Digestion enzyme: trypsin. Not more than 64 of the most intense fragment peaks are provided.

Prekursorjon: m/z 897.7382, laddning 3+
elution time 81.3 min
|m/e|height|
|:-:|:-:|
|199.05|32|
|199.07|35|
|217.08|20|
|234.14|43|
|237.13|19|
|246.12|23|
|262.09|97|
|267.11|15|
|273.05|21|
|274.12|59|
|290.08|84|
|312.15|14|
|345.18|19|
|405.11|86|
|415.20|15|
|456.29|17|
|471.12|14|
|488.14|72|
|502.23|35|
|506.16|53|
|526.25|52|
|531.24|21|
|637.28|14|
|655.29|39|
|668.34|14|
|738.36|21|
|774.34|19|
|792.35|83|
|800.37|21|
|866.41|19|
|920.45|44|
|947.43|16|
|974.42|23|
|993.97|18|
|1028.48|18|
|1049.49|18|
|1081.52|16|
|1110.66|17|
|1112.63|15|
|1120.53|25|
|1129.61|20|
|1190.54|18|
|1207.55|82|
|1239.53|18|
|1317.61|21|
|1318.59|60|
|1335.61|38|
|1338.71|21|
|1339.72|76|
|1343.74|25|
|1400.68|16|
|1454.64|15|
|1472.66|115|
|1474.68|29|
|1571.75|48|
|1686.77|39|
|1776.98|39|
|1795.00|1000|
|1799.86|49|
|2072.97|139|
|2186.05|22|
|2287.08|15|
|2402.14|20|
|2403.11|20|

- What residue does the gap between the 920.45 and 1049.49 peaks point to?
  It works out to 129.04, which fits glutamate (E) (residue mass 129.04).

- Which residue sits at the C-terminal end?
  Lysine, K.

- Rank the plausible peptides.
  C(cam)EDTISWLDVHQSAEKHEYESK (confidence 99%)

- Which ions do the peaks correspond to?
  199.07: internal-DT-H2O | 217.08: internal-DT | 234.14: y2 | 237.13: internal-VH | 246.12: internal-SW-CO | 262.09: a2 | 267.11: internal-HE | 274.12: internal-SW | 290.08: b2 | 345.18: y3-H2O | 405.11: b3 | 415.20: internal-WLD | 488.14: b4-H2O | 502.23: internal-SWLD | 506.16: b4 | 526.25: y4 | 637.28: y5-H2O | 655.29: y5 | 774.34: y6-H2O | 792.35: y6 | 920.45: y7 | 1028.48: y17-NH3++ | 1049.49: y8 | 1120.53: y9 | 1190.54: y10-NH3 | 1207.55: y10 | 1317.61: y11-H2O | 1318.59: y11-NH3 | 1335.61: y11 | 1472.66: y12 | 1571.75: y13 | 1686.77: y14 | 1799.86: y15 | 2072.97: y17 | 2186.05: y18 | 2287.08: y19 | 2402.14: y20

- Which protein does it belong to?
  Heat shock 70 kDa protein homolog (P08418), residues 571 to 592 (shared; other genes: 4).

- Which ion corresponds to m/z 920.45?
  You are looking at y7 at m/z 920.45, which corresponds to the last 7 residues (KHEYESK), charge 1+.

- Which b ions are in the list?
  b2, b3 and b4.